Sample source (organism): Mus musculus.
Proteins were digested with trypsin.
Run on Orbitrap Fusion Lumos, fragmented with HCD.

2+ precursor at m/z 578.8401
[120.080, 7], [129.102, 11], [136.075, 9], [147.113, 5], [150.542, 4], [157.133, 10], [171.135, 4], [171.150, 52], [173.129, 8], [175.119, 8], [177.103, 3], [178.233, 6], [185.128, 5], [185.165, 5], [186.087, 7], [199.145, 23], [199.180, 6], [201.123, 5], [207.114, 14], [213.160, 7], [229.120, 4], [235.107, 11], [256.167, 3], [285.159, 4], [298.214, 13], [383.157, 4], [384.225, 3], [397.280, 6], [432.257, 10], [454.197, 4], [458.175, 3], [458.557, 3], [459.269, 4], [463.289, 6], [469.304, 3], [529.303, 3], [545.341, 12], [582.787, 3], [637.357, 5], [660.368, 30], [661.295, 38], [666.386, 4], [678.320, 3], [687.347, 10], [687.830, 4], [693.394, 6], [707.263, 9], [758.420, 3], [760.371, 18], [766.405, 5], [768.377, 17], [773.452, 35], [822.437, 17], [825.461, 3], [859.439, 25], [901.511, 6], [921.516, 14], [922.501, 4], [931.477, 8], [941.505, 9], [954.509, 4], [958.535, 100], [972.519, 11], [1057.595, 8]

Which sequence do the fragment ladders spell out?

The precursor appears at m/z 578.8401 with charge 2+; its neutral mass is 1155.666 Da.

Start at 19.018 (water plus a proton) and follow the y series from the C-terminus:
y1 175.119: +156.101 = R
y ion 432.257: +257.138 = a gap that could be E + K, or R + T
y ion 545.341: +113.084 = L/I
y ion 660.368: +115.027 = D
y ion 773.452: +113.084 = L/I
y ion 901.511: +128.059 = Q
y ion 958.535: +57.024 = G
y ion 1057.595: +99.060 = V
Subtracting the last y ion from MH+: 99.08 = V

b series, N-terminal residue first, counted from a proton (1.007):
b2 199.145: +198.138 = a mass that would fit V + V
b3 256.167: +57.022 = G
b4 384.225: +128.058 = Q

Result: VVGQLDL[257.138]R, incomplete where a mass is shown. L = Leu or Ile.

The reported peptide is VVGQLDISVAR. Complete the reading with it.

SVA weighs 257.138, for the gap of 257.138.
Its calculated mass is 1155.661 Da, and the precursor gives 1155.666.

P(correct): 99%
Explained peaks: y1 at 175.12 | y4 at 432.26 | y5 at 545.34 | y6 at 660.37 | y7 at 773.45 | y8 at 901.51 | y9 at 958.54 | y10 at 1057.60 | y10^2+ at 529.30 | b2 at 199.15 | b3 at 256.17 | b4 at 384.23 | y9-17 at 941.51 | a2 at 171.15 | internal IS-28 at 173.13 | internal GQ at 186.09 | internal IS at 201.12 | internal LD at 229.12
Likely also present: ALIVVPC[Carbamidomethyl]AEGK/2 at m/z 578.83, with y1 at 147.11 | b2 at 185.13 | b3 at 298.21 | b4 at 397.28 | y6 at 661.30 | y7 at 760.37 | y8 at 859.44 | y9 at 972.52